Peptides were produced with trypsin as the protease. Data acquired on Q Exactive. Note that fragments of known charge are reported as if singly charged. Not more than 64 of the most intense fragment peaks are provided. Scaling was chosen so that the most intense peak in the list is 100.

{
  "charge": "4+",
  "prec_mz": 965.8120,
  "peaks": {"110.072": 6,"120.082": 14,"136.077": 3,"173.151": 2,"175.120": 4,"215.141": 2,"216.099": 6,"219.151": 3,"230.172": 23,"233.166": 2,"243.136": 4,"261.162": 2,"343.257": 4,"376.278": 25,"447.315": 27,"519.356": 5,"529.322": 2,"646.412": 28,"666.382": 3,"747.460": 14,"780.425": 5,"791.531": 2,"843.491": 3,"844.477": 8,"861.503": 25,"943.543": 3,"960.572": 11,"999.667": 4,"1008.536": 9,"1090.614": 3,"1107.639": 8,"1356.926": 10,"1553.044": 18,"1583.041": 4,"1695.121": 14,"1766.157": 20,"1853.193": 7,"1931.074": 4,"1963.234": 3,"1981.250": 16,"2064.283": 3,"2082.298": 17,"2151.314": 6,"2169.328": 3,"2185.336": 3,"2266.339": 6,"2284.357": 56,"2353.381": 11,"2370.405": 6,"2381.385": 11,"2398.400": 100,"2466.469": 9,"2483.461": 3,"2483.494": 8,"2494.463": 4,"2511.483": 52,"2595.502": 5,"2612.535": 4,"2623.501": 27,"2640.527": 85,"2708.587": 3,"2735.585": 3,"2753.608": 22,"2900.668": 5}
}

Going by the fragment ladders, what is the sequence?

The precursor's neutral mass is 3859.219 Da, given m/z 965.8120 and charge 4+.

In the y series, reading runs from the C-terminus and begins at water plus a proton (19.018):
y1 376.278: +357.260 = K(+229.16)
y2 447.315: +71.037 = A
y? 646.412: +199.097 = a gap, perhaps A + Q
y? 747.460: +101.048 = T
y? 861.503: +114.043 = N
y? 960.572: +99.069 = V
y? 1107.639: +147.067 = F
Mass difference, last y ion to MH+: 2752.59 = a stretch of undetermined residues

With a proton (1.007) as the starting point, the b ladder from the N-terminus reads:
b1 343.257: +342.250 = L/I with the terminal +229.16
b? 999.667: +656.410 = a stretch of undetermined residues
b? 1356.926: +357.259 = K(+229.16)
b? 1695.121: +338.195 = a stretch of undetermined residues
b? 1766.157: +71.036 = A
b? 1853.193: +87.036 = S
b? 1981.250: +128.057 = Q
b? 2082.298: +101.048 = T
b? 2169.328: +87.030 = S
b? 2284.357: +115.029 = D
b? 2398.400: +114.043 = N
b? 2511.483: +113.083 = L/I
b? 2640.527: +129.044 = E
b? 2753.608: +113.081 = L/I
b? 2900.668: +147.060 = F

These steps get as far as (+229.16)-L<656.410>K(+229.16)<338.195>ASQTSDNLELFVNT<199.097>AK(+229.16), leaving the gaps open. L is written for L/I.

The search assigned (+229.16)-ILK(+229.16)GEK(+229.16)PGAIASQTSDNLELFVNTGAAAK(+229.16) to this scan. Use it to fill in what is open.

The gap of 656.410 is LK(+229.16)GE, calculated 656.406.
The gap of 338.195 is PGAI, calculated 338.195.
The gap of 199.097 is GAA, calculated 199.096.
Total: 3859.223 Da calculated, 3859.219 Da from the precursor.

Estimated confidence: almost certain
Fragment ions:
376.278	y1 +K(+229.16)
447.315	y2 +A
646.412	y5 +GAA
747.460	y6 +T
861.503	y7 +N
960.572	y8 +V
1107.639	y9 +F
343.257	b1 +(+229.16)-I
999.667	b5
1356.926	b6 +K(+229.16)
1695.121	b10
1766.157	b11 +A
1853.193	b12 +S
1981.250	b13 +Q
2082.298	b14 +T
2169.328	b15 +S
2284.357	b16 +D
2398.400	b17 +N
2511.483	b18 +L
2640.527	b19 +E
2753.608	b20 +L
2900.668	b21 +F
843.491	y7-H2O
844.477	y7-NH3
943.543	y8-NH3
1090.614	y9-NH3
666.382	y11-H2O^2
1963.234	b13-H2O
2064.283	b14-H2O
2151.314	b15-H2O
2266.339	b16-H2O
2381.385	b17-NH3
2494.463	b18-NH3
2623.501	b19-NH3
2735.585	b20-H2O
2370.405	a17
2483.494	a18
2612.535	a19
215.141	internal LE-CO
216.099	internal SQ
233.166	internal LF-CO
243.136	internal LE
261.162	internal LF
120.082	imm. F
230.172	intact tag